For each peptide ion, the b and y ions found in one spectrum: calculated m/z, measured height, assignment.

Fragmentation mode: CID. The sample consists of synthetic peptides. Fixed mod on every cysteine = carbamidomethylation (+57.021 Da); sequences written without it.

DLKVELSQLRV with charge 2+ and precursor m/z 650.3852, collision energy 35
<pre>
229.1183=0.020 = b2
274.1874=0.040 = y2
301.6847=0.010 = y5 2+
357.2133=0.080 = b3
358.2267=0.020 = y6 2+
387.2714=0.070 = y3
456.2816=0.330 = b4
457.2531=0.060 = b8 2+
513.7951=0.020 = b9 2+
515.3300=0.090 = y4
536.3297=0.530 = y9 2+
585.3243=0.120 = b5
591.8457=0.400 = b10 2+
592.8717=1.000 = y10 2+
602.3621=0.350 = y5
698.4083=0.100 = b6
715.4461=0.290 = y6
785.4404=0.050 = b7
844.4887=0.910 = y7
913.4989=0.030 = b8
943.5571=0.800 = y8
1026.5830=0.030 = b9
1071.6521=0.050 = y9
</pre>

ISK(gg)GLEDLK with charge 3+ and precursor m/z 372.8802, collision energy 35
<pre>
130.6021=0.010 = y2 2+
147.1128=0.030 = y1
201.1234=0.090 = b2
222.1343=0.020 = b3 2+
250.6450=0.020 = b4 2+
252.6368=0.010 = y4 2+
260.1969=0.390 = y2
307.1870=0.060 = b5 2+
309.1789=0.010 = y5 2+
429.2218=0.370 = b7 2+
443.2613=0.020 = b3
458.7585=0.380 = y7 2+
485.7638=0.020 = b8 2+
500.2827=0.050 = b4
502.2746=1.000 = y8 2+
504.2664=0.200 = y4
613.3668=0.030 = b5
617.3505=0.020 = y5
674.3719=0.060 = y6
</pre>

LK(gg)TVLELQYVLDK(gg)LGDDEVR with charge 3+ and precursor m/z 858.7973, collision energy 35
<pre>
274.1874=0.090 = y2
356.2292=0.160 = b2
403.2299=0.080 = y3
456.2816=0.020 = b7 2+
457.2769=0.070 = b3
518.2569=0.230 = y4
520.3110=0.040 = b8 2+
523.2673=0.180 = y8 2+
556.3453=0.090 = b4
580.7808=0.060 = y9 2+
601.8426=0.060 = b9 2+
633.2839=0.190 = y5
637.3228=0.170 = y10 2+
651.3768=0.070 = b10 2+
669.4294=0.100 = b5
686.8570=0.050 = y11 2+
690.3053=1.000 = y6
707.9188=0.010 = b11 2+
768.3887=0.120 = y12 2+
798.4720=0.150 = b6
803.3893=0.490 = y7
832.4179=0.060 = y13 2+
886.5013=0.060 = b13 2+
888.9600=0.070 = y14 2+
911.5560=0.120 = b7
943.0433=0.120 = b14 2+
953.4813=0.070 = y15 2+
971.5540=0.030 = b15 2+
1010.0233=0.110 = y16 2+
1029.0675=0.150 = b16 2+
1039.6146=0.170 = b8
1045.5272=0.180 = y8
1086.5809=0.060 = b17 2+
1151.1023=0.090 = b18 2+
1160.5542=0.290 = y9
1200.6365=0.120 = b19 2+
1202.6780=0.130 = b9
1231.1503=0.020 = y19 2+
1273.6383=0.260 = y10
1301.7463=0.170 = b10
1372.7067=0.080 = y11
1414.8304=0.080 = b11
1529.8574=0.080 = b12
1535.7700=0.050 = y12
1663.8286=0.010 = y13
</pre>

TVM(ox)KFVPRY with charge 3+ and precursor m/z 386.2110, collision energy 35
<pre>
182.0812=0.010 = y1
201.1234=0.090 = b2
218.1212=0.120 = y3 2+
312.1647=0.030 = b5 2+
338.1823=0.050 = y2
348.1588=0.920 = b3
361.6989=0.520 = b6 2+
405.2371=0.010 = y6 2+
435.2350=1.000 = y3
476.2537=0.020 = b4
478.7548=0.560 = y7 2+
528.2889=0.070 = y8 2+
534.3035=0.030 = y4
623.3221=0.090 = b5
722.3906=0.030 = b6
</pre>

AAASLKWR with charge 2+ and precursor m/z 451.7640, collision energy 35
<pre>
143.0815=0.080 = b2
175.1190=0.050 = y1
214.1186=0.070 = b3
301.1506=0.080 = b4
301.6923=0.020 = y4 2+
345.2083=0.340 = y5 2+
361.1983=0.260 = y2
364.7081=0.030 = b7 2+
380.7269=1.000 = y6 2+
414.2347=0.080 = b5
416.2454=0.390 = y7 2+
489.2932=0.410 = y3
542.3297=0.020 = b6
602.3773=0.250 = y4
689.4093=0.360 = y5
728.4090=0.040 = b7
760.4464=0.240 = y6
</pre>

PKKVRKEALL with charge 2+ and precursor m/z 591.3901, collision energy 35
<pre>
226.1550=0.090 = b2
245.1860=0.020 = y2
354.2500=0.020 = b3
369.2609=0.020 = b6 2+
433.7822=0.080 = b7 2+
453.3184=0.020 = b4
469.3007=0.120 = b8 2+
478.8162=0.050 = y8 2+
525.8428=1.000 = b9 2+
542.8637=0.090 = y9 2+
573.3607=0.130 = y5
609.4195=0.020 = b5
729.4617=0.060 = y6
737.5145=0.040 = b6
828.5302=0.090 = y7
866.5571=0.030 = b7
937.5942=0.010 = b8
956.6251=0.200 = y8
</pre>

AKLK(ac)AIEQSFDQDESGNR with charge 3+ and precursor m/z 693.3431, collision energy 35
<pre>
200.1394=0.020 = b2
217.1113=0.010 = y4 2+
242.1681=0.040 = b4 2+
281.6326=0.030 = y5 2+
289.1619=0.050 = y2
313.2234=0.030 = b3
334.2287=0.020 = b6 2+
339.1461=0.020 = y6 2+
346.1833=0.260 = y3
398.7500=0.040 = b7 2+
403.1754=0.080 = y7 2+
433.2154=0.580 = y4
460.6888=0.110 = y8 2+
462.7793=0.120 = b8 2+
483.3289=0.380 = b4
506.2953=0.220 = b9 2+
534.2231=0.260 = y9 2+
554.3661=0.240 = b5
562.2579=0.580 = y5
577.7391=0.360 = y10 2+
579.8295=0.250 = b10 2+
637.3430=0.440 = b11 2+
641.7684=0.260 = y11 2+
667.4501=0.930 = b6
677.2849=0.860 = y6
701.3723=0.050 = b12 2+
706.2897=0.210 = y12 2+
758.8857=0.580 = b13 2+
762.8317=0.130 = y13 2+
796.4927=0.340 = b7
798.3502=0.230 = y14 2+
805.3435=0.460 = y7
823.4070=0.470 = b14 2+
866.9230=0.200 = b15 2+
883.4030=0.140 = y15 2+
895.4338=0.090 = b16 2+
920.3704=1.000 = y8
924.5513=0.340 = b8
939.9451=0.140 = y16 2+
952.4553=0.190 = b17 2+
1003.9926=0.030 = y17 2+
1011.5833=0.320 = b9
1067.4388=0.340 = y9
1154.4708=0.200 = y10
1158.6517=0.160 = b10
1273.6787=0.120 = b11
1282.5294=0.020 = y11
1411.5720=0.020 = y12
</pre>

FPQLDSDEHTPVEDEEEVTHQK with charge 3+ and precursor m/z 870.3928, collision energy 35
<pre>
245.1284=0.012 = b2
257.1426=0.035 = y4 2+
275.1714=0.047 = y2
371.1981=0.024 = y6 2+
373.1870=0.106 = b3
412.2303=0.118 = y3
435.7194=0.071 = y7 2+
486.2711=0.141 = b4
500.2407=0.047 = y8 2+
513.2780=0.247 = y4
535.2329=0.165 = b9 2+
557.7542=0.071 = y9 2+
585.7567=0.377 = b10 2+
601.2980=0.212 = b5
612.3464=0.200 = y5
622.2755=0.094 = y10 2+
634.2831=0.035 = b11 2+
671.8097=0.035 = y11 2+
683.8173=0.129 = b12 2+
688.3301=0.071 = b6
720.3361=1.000 = y12 2+
741.3890=0.247 = y6
748.3386=0.188 = b13 2+
770.8599=0.353 = y13 2+
803.3570=0.377 = b7
805.8521=0.247 = b14 2+
839.3893=0.259 = y14 2+
903.9106=0.400 = y15 2+
932.3996=0.141 = b8
934.8947=0.082 = b16 2+
961.4241=0.082 = y16 2+
999.4742=0.365 = y8
1004.9402=0.565 = y17 2+
1048.9502=0.071 = b18 2+
1062.4536=0.835 = y18 2+
1069.4585=0.188 = b9
1099.4740=0.082 = b19 2+
1114.5011=0.271 = y9
1118.9956=0.847 = y19 2+
1168.0035=0.176 = b20 2+
1170.5062=0.541 = b10
1183.0249=0.400 = y20 2+
1231.5513=0.118 = y21 2+
1243.5437=0.294 = y10
1342.6121=0.047 = y11
1366.6273=0.047 = b12
1439.6649=0.659 = y12
1495.6699=0.047 = b13
1540.7125=0.082 = y13
1610.6969=0.024 = b14
</pre>

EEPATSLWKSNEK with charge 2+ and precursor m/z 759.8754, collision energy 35
<pre>
477.2303=0.070 = y4
546.7878=0.030 = y9 2+
605.3253=0.050 = y5
622.3013=0.060 = b11 2+
630.8328=1.000 = y11 2+
686.8226=0.050 = b12 2+
695.3541=0.050 = y12 2+
728.3461=0.030 = b7
791.4046=0.100 = y6
904.4887=0.050 = y7
914.4254=0.020 = b8
991.5208=0.090 = y8
1092.5684=0.060 = y9
1163.6055=0.020 = y10
1243.5953=0.010 = b11
1260.6583=0.060 = y11
1372.6379=0.020 = b12
</pre>

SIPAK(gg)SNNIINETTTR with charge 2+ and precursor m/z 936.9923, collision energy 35
<pre>
478.2620=0.020 = y4
607.3046=0.010 = y5
721.3475=0.050 = y6
752.8893=0.040 = y12 2+
834.4316=0.050 = y7
836.9343=1.000 = y14 2+
947.5156=0.010 = y8
1039.5531=0.010 = b9
1061.5586=0.010 = y9
1152.6372=0.010 = b10
1175.6014=0.010 = y10
1262.6335=0.060 = y11
</pre>

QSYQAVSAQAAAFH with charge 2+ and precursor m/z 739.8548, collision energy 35
<pre>
303.1452=0.070 = y2
374.1823=0.130 = y3
379.1612=0.090 = b3
445.2194=0.090 = y4
507.2198=0.040 = b4
516.2565=0.130 = y5
578.2569=0.060 = b5
632.3094=0.090 = y12 2+
644.3151=0.120 = y6
675.8255=0.020 = y13 2+
677.3253=0.150 = b6
715.3522=0.180 = y7
764.3574=0.020 = b7
802.3842=1.000 = y8
835.3945=0.030 = b8
901.4526=0.440 = y9
963.4531=0.030 = b9
972.4897=0.340 = y10
1034.4901=0.040 = b10
1100.5483=0.130 = y11
1105.5272=0.070 = b11
1176.5643=0.040 = b12
1263.6117=0.040 = y12
1323.6328=0.100 = b13
</pre>